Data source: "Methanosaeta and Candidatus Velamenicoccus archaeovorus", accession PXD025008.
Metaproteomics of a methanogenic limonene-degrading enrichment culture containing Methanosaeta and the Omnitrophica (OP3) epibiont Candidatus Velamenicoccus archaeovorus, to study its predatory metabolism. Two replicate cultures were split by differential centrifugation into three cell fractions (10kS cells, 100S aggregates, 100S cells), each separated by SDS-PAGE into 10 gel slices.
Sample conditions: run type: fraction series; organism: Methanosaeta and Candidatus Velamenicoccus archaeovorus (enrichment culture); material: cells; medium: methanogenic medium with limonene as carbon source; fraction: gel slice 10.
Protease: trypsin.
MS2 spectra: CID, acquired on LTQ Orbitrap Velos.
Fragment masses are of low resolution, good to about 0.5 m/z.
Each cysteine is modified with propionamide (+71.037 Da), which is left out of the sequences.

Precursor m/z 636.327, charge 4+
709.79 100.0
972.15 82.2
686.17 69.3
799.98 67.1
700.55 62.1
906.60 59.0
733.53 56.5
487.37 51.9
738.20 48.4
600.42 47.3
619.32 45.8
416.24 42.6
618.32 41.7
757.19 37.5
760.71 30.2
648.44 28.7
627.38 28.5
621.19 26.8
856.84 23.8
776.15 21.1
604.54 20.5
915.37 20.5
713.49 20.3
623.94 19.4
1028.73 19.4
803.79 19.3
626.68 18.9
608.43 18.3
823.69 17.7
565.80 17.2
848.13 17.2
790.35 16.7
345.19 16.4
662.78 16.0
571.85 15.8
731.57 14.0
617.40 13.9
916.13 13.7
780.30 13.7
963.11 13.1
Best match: SEMGYTDQKPLEYTSVILAAAVR (prob. 0.90)
Mods: none
Elemental formula: C112H180N28O37S
Calculated mass: 2541.2785 Da
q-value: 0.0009
Neutral mass: 2541.279 Da
Residues whose order the peaks leave open: S1-V16, A21-R23
Marked peaks: y3 345.19, y4 416.24, y5 487.37, y6 600.42, y7 713.49, b16++ 915.37, b17++ 972.15, b18++ 1028.73, b16-H2O++ 906.60, b17-H2O++ 963.11